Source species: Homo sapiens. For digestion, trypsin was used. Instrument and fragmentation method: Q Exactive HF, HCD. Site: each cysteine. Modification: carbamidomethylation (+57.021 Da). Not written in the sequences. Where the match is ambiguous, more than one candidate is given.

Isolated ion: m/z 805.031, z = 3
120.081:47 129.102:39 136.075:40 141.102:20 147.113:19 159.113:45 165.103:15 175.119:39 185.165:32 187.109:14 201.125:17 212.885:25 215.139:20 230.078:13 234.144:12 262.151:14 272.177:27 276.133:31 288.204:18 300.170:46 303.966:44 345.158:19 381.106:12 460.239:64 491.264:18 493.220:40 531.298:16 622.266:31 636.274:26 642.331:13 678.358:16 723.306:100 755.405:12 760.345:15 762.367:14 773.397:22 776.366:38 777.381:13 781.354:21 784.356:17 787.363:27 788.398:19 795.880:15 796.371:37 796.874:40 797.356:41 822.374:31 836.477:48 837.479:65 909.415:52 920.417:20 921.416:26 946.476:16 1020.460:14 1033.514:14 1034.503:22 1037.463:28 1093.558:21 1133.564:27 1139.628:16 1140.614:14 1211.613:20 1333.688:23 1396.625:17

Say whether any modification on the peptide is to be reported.
Negative.

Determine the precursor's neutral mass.
Taking the proton mass 1.00728 off the m/z and then multiplying by 3 gives 2412.071 Da.

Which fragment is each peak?
ion	m/z
y1	175.119
y2	262.151
a2	272.177
b2	300.170
y4	493.220
y5	622.266
b5	642.331
y6	723.306
b6	755.405
y7	822.374
y8	909.415
y9-NH3	1020.460
y9	1037.463

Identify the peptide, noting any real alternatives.
IWLDNLSCSGTEQSVTECASR
ID confidence: 0.99

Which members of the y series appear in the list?
y1, y2, y4, y5, y6, y7, y8 and y9.